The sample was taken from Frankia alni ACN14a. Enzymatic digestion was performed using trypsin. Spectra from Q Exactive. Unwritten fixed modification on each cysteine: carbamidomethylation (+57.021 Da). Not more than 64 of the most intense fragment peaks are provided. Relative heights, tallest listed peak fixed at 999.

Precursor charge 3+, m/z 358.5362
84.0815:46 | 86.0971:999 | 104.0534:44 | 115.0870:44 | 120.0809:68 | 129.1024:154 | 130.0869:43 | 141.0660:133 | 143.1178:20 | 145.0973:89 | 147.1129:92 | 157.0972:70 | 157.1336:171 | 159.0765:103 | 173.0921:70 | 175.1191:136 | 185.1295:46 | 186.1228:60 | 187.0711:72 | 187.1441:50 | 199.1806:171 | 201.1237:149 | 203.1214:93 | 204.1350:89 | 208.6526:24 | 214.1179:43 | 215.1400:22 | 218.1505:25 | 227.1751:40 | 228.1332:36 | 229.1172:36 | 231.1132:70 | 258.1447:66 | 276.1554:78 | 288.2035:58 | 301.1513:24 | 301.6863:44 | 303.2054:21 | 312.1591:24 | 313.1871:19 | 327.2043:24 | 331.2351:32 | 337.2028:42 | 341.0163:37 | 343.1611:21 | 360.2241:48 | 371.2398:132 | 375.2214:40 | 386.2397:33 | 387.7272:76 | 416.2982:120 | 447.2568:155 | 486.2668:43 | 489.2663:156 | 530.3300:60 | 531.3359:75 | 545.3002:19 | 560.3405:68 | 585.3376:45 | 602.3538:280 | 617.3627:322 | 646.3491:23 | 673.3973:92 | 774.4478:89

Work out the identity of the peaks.
147.1129 y1; 416.2982 y3; 208.6526 y3²⁺; 301.6863 y5²⁺; 673.3973 y6; 337.2028 y6²⁺; 774.4478 y7; 387.7272 y7²⁺; 187.0711 b2; 129.1024 y1-H2O; 130.0869 y1-NH3; 585.3376 y5-NH3; 159.0765 a2; 84.0815 imm K-NH3; 86.0971 imm L/I

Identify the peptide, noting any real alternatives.
ADITAADIRK - very high

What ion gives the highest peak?
The ion imm L/I accounts for m/z 86.0971: the immonium ion of leucine or isoleucine.

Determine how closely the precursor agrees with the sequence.
theoretical_mz=358.5365; error=-0.8 ppm.

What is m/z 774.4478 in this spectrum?
The peak at m/z 774.4478 is assigned to y7, which represents the last 7 residues (TAADIRK), charge 1+.